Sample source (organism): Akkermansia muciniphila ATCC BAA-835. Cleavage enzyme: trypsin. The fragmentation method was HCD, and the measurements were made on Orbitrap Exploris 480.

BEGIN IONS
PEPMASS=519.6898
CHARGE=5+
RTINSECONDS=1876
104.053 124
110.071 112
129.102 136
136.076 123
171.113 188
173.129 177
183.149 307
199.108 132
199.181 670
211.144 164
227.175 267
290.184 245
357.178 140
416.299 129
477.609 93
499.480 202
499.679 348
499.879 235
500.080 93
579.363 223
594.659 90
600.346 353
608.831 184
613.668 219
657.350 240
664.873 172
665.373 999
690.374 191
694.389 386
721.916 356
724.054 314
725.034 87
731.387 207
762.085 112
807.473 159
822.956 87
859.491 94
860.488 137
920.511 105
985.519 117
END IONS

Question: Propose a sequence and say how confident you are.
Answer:
- TPIITVMGHVDHGKTSLLDYIRK (0.99)

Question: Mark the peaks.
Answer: 104.053: Imm-M, 110.071: Imm-H, 129.102: y1-18, 136.076: Imm-Y, 171.113: a2, 199.108: b2, 290.184: y4(2+), 416.299: y3, 477.609: y12(3+), 499.480: y22(5+), 499.679: y22(5+) 13C, 499.879: y22(5+) 13C2, 500.080: y22(5+) 13C3, 579.363: y4, 594.659: y15(3+), 613.668: y16(3+), 657.350: y17(3+), 690.374: y18(3+), 694.389: y5, 724.054: y19(3+), 807.473: y6, 822.956: y14(2+), 985.519: y17(2+)